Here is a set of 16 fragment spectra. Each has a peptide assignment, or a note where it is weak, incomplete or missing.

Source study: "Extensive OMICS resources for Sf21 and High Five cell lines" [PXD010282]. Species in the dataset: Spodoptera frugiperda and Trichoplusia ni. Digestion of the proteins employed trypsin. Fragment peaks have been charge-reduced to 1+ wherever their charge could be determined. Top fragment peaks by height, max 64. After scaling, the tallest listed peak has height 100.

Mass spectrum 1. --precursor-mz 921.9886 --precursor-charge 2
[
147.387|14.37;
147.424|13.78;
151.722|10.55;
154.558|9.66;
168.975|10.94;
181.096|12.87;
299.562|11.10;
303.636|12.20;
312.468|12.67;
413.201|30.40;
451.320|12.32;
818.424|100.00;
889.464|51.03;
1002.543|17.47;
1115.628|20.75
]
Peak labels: internal PTVD 413.20, y(8) 818.42, y(9) 889.46, y(10) 1002.54, y(11) 1115.63
Interpretation: SEPTVDVLLAPSVTEASK
Match confidence: weak, 60%
Observed mass: 1841.963 Da

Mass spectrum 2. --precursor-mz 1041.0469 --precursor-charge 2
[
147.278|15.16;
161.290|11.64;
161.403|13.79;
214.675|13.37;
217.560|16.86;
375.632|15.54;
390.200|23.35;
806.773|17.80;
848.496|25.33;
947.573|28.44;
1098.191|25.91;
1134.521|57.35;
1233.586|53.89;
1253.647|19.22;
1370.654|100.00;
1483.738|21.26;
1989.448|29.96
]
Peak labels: y(3) 390.20, b(9) 848.50, b(10) 947.57, y(11) 1134.52, y(12) 1233.59, y(13) 1370.65, y(14) 1483.74
Interpretation: LASGVAVLHVGGSSEVEVNEK
Match confidence: strong, 90%
Modifications: none
Observed mass: 2080.079 Da

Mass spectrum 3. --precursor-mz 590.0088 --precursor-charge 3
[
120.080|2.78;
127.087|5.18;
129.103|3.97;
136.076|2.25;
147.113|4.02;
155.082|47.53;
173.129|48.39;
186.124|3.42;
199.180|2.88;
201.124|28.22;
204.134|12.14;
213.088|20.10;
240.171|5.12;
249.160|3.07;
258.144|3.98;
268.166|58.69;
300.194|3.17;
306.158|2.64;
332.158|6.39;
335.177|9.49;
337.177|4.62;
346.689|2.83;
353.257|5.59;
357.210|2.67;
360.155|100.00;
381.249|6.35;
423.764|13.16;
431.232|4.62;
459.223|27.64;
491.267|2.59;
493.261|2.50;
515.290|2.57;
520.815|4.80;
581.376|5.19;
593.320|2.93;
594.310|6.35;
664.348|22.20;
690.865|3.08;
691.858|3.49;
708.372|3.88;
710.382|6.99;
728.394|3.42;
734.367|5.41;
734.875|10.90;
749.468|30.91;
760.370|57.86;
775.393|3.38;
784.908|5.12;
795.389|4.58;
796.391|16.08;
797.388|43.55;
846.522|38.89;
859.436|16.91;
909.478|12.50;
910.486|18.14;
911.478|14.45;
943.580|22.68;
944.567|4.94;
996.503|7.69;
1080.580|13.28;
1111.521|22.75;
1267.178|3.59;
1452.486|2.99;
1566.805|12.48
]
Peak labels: y(3)++ 186.12, y(8)++ 423.76, y(10)++ 520.82, y(5) 581.38, b(8)-H2O 710.38, b(8) 728.39, y(7) 749.47, y(8) 846.52, y(9) 943.58
Interpretation: QLSALASGPPPPAPIVPR
Match confidence: strong, 90%
Modifications: none
Observed mass: 1767.005 Da

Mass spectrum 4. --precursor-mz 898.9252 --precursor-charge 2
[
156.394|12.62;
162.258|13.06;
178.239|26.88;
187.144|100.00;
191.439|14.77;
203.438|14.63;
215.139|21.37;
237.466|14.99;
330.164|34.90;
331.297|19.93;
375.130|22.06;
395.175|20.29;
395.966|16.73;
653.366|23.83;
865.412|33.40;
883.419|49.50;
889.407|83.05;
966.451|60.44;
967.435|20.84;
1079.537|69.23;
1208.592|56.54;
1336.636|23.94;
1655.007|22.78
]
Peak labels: a(2) 187.14, b(2) 215.14, b(3) 330.16, internal DMQ 375.13, y(7) 865.41, y(8) 966.45, y(9) 1079.54, y(10) 1208.59, y(11) 1336.64
Interpretation: TIDMQEITTENC[+57.0215]ITK
Match confidence: moderate, 65%
Also possible: TLDMQEITTENC[+57.0215]ITK (very weak, 35%)
The I/L forms fit the peaks equally well.
Observed mass: 1795.836 Da

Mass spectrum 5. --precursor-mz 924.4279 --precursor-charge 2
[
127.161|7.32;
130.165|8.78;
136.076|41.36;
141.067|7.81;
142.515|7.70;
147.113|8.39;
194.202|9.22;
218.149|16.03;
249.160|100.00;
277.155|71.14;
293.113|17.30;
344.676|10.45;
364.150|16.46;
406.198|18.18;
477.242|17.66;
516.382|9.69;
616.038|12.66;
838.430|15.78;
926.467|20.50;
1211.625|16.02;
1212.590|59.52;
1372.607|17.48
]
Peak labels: immonium Y 136.08, y(1) 147.11, y(2) 218.15, a(2) 249.16, b(2) 277.16, internal YE 293.11, internal YEA 364.15, b(3) 406.20, y(7) 838.43
Interpretation: LYEAC[+57.0215]GTQSYENTLAK
Match confidence: strong, 90%
Modifications: carbamidomethylation on C5
Observed mass: 1846.841 Da

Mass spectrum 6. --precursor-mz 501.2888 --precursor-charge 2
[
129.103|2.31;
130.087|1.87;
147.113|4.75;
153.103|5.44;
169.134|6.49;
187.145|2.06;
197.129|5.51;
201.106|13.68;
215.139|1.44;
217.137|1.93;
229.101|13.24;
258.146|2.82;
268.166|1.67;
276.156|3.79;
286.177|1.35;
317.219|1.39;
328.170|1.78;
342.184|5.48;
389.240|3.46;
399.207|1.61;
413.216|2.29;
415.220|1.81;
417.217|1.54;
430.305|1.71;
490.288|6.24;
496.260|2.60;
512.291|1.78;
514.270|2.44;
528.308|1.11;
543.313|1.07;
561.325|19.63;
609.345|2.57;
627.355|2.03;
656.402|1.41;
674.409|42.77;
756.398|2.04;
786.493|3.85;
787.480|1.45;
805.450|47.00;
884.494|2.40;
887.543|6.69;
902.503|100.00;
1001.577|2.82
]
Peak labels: y(1)-H2O 129.10, y(1)-NH3 130.09, y(1) 147.11, a(2) 169.13, internal TL-CO 187.15, b(2) 197.13, internal PM-CO 201.11, internal TL 215.14, internal PM 229.10, y(2)-H2O 258.15, internal IAT-H2O 268.17, y(2) 276.16, internal IAT 286.18, b(3) 328.17, internal PMI 342.18, y(3) 389.24, internal ATLE 415.22, internal MIAT 417.22, y(4) 490.29, b(5) 512.29, internal PMIAT 514.27, y(5)-H2O 543.31, y(5) 561.33, internal PMIATL 627.36, y(6)-H2O 656.40, y(6) 674.41, y(7) 805.45, y(8)-H2O 884.49, y(8) 902.50, precursor 1001.58
Interpretation: VPMIATLEK
Match confidence: very strong, 99%
Modifications: none
Observed mass: 1000.563 Da

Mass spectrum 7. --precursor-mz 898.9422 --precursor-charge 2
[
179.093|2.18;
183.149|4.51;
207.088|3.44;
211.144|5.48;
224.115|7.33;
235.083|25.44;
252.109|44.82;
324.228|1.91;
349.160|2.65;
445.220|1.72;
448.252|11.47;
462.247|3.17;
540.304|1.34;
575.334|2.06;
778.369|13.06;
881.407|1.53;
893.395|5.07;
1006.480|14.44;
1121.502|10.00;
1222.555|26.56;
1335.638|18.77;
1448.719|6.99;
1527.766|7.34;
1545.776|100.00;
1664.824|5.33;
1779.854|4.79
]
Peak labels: internal PL-CO 183.15, internal PL 211.14, a(2) 224.12, b(2)-NH3 235.08, b(2) 252.11, internal PLL 324.23, b(3) 349.16, b(4)-NH3 445.22, y(4) 448.25, b(4) 462.25, internal PLLTD 540.30, b(5) 575.33, y(7) 778.37, y(8) 893.40, y(9) 1006.48, y(10) 1121.50, y(11) 1222.56, y(12) 1335.64, y(13) 1448.72, y(14)-H2O 1527.77, y(14) 1545.78, y(15)-H2O 1664.82
Interpretation: NHPLLTDLDNTDSVSR
Match confidence: very strong, 99%
Modifications: none
Observed mass: 1795.870 Da

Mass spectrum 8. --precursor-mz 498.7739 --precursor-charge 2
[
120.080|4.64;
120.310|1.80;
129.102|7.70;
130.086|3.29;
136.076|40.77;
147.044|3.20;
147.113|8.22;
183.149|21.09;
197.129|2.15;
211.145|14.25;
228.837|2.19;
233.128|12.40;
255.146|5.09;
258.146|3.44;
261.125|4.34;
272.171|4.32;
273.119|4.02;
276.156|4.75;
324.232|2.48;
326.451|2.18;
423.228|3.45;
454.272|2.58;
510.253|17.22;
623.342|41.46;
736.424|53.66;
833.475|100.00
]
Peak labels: immonium F 120.08, y(1)-H2O 129.10, y(1)-NH3 130.09, immonium Y 136.08, y(1) 147.11, internal PL-CO 183.15, internal PL 211.15, a(2) 233.13, y(2)-H2O 258.15, b(2) 261.13, y(2) 276.16, internal PLL 324.23, y(3) 423.23, y(4) 510.25, y(5) 623.34, y(6) 736.42, y(7) 833.48
Interpretation: YPLLSFEK
Match confidence: very strong, 99%
Modifications: none
Observed mass: 995.533 Da

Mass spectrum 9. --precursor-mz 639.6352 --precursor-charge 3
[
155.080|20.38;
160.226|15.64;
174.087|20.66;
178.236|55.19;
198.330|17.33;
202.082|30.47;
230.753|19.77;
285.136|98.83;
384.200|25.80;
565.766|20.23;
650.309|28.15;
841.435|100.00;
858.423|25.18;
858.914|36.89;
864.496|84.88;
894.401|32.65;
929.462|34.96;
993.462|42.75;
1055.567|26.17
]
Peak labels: a(2) 174.09, b(2) 202.08, y(12)++ 650.31, y(8) 841.44, y(16)++ 858.42, y(10) 1055.57
Interpretation: NSSIDTEDTLSVQSHAGR
Match confidence: weak, 60%
Observed mass: 1915.884 Da

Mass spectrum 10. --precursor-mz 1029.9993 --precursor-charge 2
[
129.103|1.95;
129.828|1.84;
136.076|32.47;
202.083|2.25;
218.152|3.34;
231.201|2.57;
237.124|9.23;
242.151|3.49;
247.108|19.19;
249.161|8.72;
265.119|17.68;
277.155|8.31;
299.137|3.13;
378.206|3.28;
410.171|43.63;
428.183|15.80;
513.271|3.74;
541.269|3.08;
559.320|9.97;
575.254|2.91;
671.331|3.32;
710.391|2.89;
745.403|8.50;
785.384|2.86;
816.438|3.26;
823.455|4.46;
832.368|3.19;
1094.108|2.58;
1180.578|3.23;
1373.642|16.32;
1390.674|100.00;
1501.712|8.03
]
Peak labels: y(1)-H2O 129.10, immonium Y 136.08, internal NS 202.08, y(2) 218.15, a(2) 237.12, internal LQ 242.15, b(2)-H2O 247.11, internal YL-CO 249.16, b(2) 265.12, internal YL 277.16, internal PNS 299.14, internal TYL 378.21, b(3)-H2O 410.17, b(3) 428.18, a(4) 513.27, b(4) 541.27, y(5) 559.32, y(6) 745.40, y(7) 816.44, y(12)-NH3 1373.64, y(12) 1390.67, y(13)-NH3 1501.71
Interpretation: YTYLQPNSFEAWNNLAK
Match confidence: very strong, 99%
Modifications: none
Observed mass: 2057.984 Da

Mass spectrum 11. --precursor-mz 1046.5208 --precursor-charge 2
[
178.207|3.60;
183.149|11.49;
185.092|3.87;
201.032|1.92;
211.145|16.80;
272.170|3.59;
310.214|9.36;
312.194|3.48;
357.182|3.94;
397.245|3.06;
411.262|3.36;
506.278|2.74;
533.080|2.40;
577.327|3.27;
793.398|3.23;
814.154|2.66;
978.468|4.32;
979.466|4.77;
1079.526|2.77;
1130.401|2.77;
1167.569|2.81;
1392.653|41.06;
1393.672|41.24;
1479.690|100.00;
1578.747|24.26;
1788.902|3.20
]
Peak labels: internal PL-CO 183.15, b(2)-H2O 185.09, internal PL 211.15, y(2) 272.17, internal PLV 310.21, internal PLVS 397.25, internal TPLV 411.26, y(4) 506.28, y(8) 978.47, y(8) 13C 979.47, y(9) 1079.53, y(12) 1392.65, y(13) 1479.69, y(14) 1578.75, y(16) 1788.90
Interpretation: TTTPLVSPESTWSQASFPR
Match confidence: strong, 90%
Modifications: none
Observed mass: 2091.027 Da

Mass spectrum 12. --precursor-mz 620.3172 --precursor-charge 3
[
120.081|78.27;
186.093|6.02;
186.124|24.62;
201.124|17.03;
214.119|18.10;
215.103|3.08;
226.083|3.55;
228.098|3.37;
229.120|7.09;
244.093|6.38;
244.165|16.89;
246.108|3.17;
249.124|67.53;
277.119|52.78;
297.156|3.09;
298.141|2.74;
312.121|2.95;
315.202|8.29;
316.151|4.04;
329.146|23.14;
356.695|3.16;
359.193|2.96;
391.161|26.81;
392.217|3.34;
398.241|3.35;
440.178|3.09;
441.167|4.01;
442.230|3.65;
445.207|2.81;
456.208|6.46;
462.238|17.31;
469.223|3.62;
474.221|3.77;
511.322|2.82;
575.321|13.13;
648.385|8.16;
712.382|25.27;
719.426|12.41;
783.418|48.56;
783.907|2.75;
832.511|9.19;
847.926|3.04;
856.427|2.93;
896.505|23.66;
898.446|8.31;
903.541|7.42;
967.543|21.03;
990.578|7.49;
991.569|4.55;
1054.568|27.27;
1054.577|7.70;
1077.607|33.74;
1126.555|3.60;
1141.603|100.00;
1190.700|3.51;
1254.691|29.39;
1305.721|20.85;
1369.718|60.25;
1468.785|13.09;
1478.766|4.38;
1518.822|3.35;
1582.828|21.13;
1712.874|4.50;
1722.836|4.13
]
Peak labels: immonium F 120.08, internal NV-CO 186.12, internal IS 201.12, internal NV 214.12, internal VD 215.10, internal EN-H2O 226.08, internal SSA-H2O 228.10, internal DI 229.12, internal EN 244.09, y(2) 244.17, internal SSA 246.11, a(2) 249.12, b(2) 277.12, internal DIS-H2O 298.14, y(3) 315.20, internal DIS 316.15, internal NVD 329.15, y(6)++ 356.70, internal ISSA 359.19, b(3) 391.16, y(7)++ 392.22, y(4)-CH4SO 398.24, internal NVDI 442.23, y(4)-NH3 445.21, y(4) 462.24, internal AHLM[+15.9949] 469.22, y(5)-CH4SO 511.32, y(5) 575.32, y(6)-CH4SO 648.39, y(6) 712.38, y(7) 783.42, y(8) 896.51, y(9)-CH4SO 903.54, y(9) 967.54, y(10)-CH4SO 990.58, y(10) 1054.57, y(11)-CH4SO 1077.61, y(11) 1141.60, y(12) 1254.69, y(13)-CH4SO 1305.72, y(13) 1369.72, y(14) 1468.79, y(15)-CH4SO 1518.82, y(15) 1582.83
Interpretation: FENVDISSAIAHLM[+15.9949]APK
Match confidence: very strong, 99%
Modifications: oxidation on M14
Observed mass: 1857.930 Da

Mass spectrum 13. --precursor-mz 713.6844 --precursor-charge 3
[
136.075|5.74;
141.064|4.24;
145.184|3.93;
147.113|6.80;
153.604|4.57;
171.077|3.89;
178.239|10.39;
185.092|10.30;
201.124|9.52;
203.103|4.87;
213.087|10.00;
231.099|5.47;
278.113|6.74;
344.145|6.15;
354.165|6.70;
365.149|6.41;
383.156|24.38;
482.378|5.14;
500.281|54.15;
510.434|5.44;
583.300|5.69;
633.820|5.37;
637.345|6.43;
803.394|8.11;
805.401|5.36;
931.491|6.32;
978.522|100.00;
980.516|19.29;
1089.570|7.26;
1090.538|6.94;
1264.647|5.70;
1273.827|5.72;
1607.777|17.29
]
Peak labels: y(1) 147.11, internal SI 201.12, a(2) 203.10, b(2)-H2O 213.09, b(2) 231.10, internal IDD 344.15, y(4) 500.28, y(5) 637.35, y(8) 978.52, y(9)-NH3 1089.57, y(11) 1264.65, y(14) 1607.78
Interpretation: ETTSIDDLGTQPLMHPQQK
Match confidence: strong, 90%
Modifications: none
Observed mass: 2138.031 Da

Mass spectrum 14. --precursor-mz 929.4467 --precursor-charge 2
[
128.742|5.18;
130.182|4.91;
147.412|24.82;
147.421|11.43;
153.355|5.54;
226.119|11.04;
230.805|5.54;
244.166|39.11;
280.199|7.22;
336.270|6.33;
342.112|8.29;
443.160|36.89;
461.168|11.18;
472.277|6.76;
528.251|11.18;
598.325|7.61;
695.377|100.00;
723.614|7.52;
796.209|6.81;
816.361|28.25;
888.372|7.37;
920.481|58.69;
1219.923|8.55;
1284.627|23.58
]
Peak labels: y(2) 244.17, b(3)-H2O 342.11, b(4)-H2O 443.16, b(4) 461.17, y(4) 472.28, b(8) 888.37, y(12) 1284.63
Interpretation: [-17.0265]-QTM[+15.9949]TIDQAAQEGLIDPK
Match confidence: strong, 90%
Modifications: cyclisation to pyroglutamate on the N-terminus and oxidation on M3
Observed mass: 1856.879 Da

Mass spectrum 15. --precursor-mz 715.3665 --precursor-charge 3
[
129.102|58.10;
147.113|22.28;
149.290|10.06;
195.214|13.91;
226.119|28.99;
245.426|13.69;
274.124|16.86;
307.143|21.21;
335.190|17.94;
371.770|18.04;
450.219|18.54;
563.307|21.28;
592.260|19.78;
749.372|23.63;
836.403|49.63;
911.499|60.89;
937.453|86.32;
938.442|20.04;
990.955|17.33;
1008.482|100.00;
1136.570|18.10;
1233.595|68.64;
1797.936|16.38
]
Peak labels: y(1)-H2O 129.10, y(1) 147.11, b(2)-NH3 226.12, y(3) 335.19, y(4) 450.22, y(5) 563.31, y(7) 749.37, y(8) 836.40, b(8) 911.50, y(9) 937.45, y(10) 1008.48, y(12) 1233.60
Interpretation: KNQKPDLSPQATSADLDTSK
Match confidence: strong, 90%
Modifications: none
Observed mass: 2143.078 Da

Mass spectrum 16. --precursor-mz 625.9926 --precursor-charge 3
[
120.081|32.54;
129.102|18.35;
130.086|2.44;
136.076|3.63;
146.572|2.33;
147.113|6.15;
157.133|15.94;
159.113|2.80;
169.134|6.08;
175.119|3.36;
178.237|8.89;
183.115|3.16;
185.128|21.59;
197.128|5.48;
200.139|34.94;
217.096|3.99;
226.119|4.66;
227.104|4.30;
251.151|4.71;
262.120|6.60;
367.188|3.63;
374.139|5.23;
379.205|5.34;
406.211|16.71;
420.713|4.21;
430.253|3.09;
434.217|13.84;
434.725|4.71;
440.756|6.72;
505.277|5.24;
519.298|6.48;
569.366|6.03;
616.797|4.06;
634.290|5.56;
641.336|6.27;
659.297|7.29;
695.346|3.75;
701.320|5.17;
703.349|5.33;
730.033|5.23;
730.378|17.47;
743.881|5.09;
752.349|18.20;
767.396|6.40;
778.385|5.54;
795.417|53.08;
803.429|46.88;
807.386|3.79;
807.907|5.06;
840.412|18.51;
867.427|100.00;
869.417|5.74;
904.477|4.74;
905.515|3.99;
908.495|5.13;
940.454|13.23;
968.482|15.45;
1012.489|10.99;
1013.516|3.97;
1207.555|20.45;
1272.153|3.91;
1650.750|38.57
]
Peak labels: immonium F 120.08, y(1)-H2O 129.10, y(1)-NH3 130.09, y(1) 147.11, b(2) 262.12, internal PEM[+15.9949] 374.14, internal PPPN 406.21, y(7)++ 434.22, b(9)++ 505.28, internal PEM[+15.9949]LF 634.29, y(5) 641.34, y(12)++ 695.35, y(13)++ 743.88, b(7)-NH3 778.39, b(7) 795.42, y(7)-CH4SO 803.43, y(7) 867.43, y(8)-CH4SO 904.48, b(8) 908.50, y(8) 968.48
Interpretation: FNKPPPNITPEM[+15.9949]LFSK
Match confidence: very strong, 99%
Modifications: oxidation on M12
Observed mass: 1874.956 Da